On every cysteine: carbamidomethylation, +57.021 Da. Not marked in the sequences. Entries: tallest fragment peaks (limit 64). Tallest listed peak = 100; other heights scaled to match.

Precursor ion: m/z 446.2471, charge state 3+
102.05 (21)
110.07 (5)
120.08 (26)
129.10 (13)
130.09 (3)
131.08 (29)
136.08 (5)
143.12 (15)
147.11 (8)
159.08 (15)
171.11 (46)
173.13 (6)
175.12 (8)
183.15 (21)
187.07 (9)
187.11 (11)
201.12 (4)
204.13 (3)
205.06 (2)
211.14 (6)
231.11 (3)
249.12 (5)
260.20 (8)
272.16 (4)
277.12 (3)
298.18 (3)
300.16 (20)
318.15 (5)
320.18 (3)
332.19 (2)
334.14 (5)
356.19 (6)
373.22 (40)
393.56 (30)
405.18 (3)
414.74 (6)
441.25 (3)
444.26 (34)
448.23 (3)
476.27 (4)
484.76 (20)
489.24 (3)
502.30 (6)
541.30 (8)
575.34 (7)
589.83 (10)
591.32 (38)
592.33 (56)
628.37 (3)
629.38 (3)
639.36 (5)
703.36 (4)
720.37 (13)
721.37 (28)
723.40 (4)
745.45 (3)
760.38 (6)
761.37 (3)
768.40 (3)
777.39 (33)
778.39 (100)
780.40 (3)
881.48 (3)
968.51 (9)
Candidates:
  SAPISLEHGLQGK, probability 0.99
Theoretical neutral mass: 1335.7147 Da
Error: +3.6 ppm
Explained intensity: 24%
Cleavages seen: 10 of 12
Protein match: TonB-dependent receptor (DWX27_13670, A0A3E4KWN5)
Position in protein: 137-149
Organism: Bacteroides intestinalis
Neutral mass: 1335.719 Da
Order not fixed by the main ion series: S1-A2, G9-L10
Peak identities:
- y(11)(3+), 393.56
- a(2), 131.08
- imm(E), 102.05
- y(9)(2+), 484.76
- b(2), 159.08
- y(1)-H2O, 129.10
- y(11)(2+), 589.83
- y(9), 968.51
- y(1), 147.11
- y(10)(2+), 541.30
- y(5), 502.30
- y(6), 639.36
- imm(H), 110.07
- y(2), 204.13
- y(8), 881.48
- y(7), 768.40
- y(8)(2+), 441.25
- y(6)(2+), 320.18
- y(1)-NH3, 130.09
- y(3), 332.19

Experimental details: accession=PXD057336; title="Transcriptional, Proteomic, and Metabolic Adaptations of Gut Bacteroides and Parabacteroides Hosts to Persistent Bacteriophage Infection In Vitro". Enzyme used for proteolysis: trypsin. Instrument: Orbitrap Exploris 480, HCD.